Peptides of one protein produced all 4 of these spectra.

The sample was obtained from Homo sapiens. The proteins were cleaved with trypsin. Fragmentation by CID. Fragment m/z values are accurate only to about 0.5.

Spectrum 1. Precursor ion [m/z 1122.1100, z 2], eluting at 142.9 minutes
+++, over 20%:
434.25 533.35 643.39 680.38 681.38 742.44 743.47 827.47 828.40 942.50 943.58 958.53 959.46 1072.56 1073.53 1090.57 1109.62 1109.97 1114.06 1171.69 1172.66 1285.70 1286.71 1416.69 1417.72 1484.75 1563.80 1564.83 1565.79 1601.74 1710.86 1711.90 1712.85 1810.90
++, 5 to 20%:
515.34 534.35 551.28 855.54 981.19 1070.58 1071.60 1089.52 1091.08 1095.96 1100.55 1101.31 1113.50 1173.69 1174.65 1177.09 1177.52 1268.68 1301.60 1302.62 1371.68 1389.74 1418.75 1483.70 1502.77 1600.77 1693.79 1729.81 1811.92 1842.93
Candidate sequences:
- [TMTpro]-EVFFMNTQSIVQLVQR	firm
Fragment ions: 643.39 y5, 742.44 y6, 855.54 y7, 942.50 y8, 1070.58 y9, 1171.69 y10, 1285.70 y11, 1416.69 y12, 1563.80 y13, 1710.86 y14, 434.25 b1, 533.35 b2, 680.38 b3, 827.47 b4, 958.53 b5, 1072.56 b6, 1301.60 b8, 1600.77 b11, 1268.68 y11-NH3, 1371.68 b9-NH3, 1483.70 b10-H2O, 1484.75 b10-NH3, 1711.90 b12-NH3, 515.34 y4 or b2-H2O, 1114.06 parent-NH3²⁺, 534.35 b2 13C, 828.40 b4 13C, 1073.53 b6 13C, 1302.62 b8 13C, 1712.85 b12-NH3 13C

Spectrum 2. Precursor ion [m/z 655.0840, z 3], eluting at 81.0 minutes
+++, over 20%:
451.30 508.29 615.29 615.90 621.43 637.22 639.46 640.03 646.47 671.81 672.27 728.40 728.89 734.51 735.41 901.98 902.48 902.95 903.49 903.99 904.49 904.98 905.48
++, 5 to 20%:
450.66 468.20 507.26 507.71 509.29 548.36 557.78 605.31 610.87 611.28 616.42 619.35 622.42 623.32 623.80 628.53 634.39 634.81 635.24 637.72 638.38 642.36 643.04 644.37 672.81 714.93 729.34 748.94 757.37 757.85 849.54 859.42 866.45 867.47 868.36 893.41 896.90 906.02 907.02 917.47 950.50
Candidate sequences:
- [TMTpro]-YK[TMTpro]ITDIIGK[TMTpro]	firm
Fragment ions: 451.30 y1, 508.29 y2, 621.43 y3, 734.51 y4, 849.54 y5, 950.50 y6, 468.20 b1, 557.78 b4²⁺, 615.29 b5²⁺, 671.81 b6²⁺, 728.40 b7²⁺, 509.29 y2 13C, 622.42 y3 13C, 735.41 y4 13C

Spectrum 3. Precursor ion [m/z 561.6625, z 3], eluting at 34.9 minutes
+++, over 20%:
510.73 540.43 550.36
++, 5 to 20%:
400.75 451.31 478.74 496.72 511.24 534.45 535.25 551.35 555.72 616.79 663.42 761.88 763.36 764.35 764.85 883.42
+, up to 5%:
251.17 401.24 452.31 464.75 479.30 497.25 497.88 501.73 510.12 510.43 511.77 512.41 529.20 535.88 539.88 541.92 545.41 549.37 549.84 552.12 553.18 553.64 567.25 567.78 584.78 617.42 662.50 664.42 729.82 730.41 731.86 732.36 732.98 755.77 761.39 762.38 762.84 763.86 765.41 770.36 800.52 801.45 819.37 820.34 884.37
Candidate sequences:
- [TMTpro]-SSM[Oxidation]SGLHLVK[TMTpro]	firm
Fragment ions: 451.31 y1, 550.36 y2, 663.42 y3, 800.52 y4, 479.30 b2, 770.36 b5, 883.42 b6, 510.73 b7²⁺, 567.25 b8²⁺, 616.79 b9²⁺, 555.72 parent-H2O³⁺, 452.31 y1 13C, 551.35 y2 13C, 664.42 y3 13C, 801.45 y4 13C, 884.37 b6 13C

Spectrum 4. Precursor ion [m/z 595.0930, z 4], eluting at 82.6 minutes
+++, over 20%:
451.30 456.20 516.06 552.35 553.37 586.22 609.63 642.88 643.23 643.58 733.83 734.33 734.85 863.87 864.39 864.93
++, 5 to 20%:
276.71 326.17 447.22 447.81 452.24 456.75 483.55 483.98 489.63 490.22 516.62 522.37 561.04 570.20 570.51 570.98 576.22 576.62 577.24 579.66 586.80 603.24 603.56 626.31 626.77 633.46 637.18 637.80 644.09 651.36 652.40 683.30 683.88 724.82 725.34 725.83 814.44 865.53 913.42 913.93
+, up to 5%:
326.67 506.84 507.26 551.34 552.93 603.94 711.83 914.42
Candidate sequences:
- [TMTpro]-QGPLHGMLINTPYVTK[TMTpro]	firm
Fragment ions: 451.30 y1, 552.35 y2, 276.71 y2²⁺, 651.36 y3, 326.17 y3²⁺, 814.44 y4, 506.84 y6²⁺, 490.22 b2, 626.31 b9²⁺, 683.88 b10²⁺, 733.83 b11²⁺, 864.39 b13²⁺, 913.42 b14²⁺, 633.46 y3-H2O, 570.20 b8²⁺ or b3-NH3, 452.24 y1 13C, 652.40 y3 13C

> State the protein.
Acetyl-CoA carboxylase 1 (ACACA, Q13085).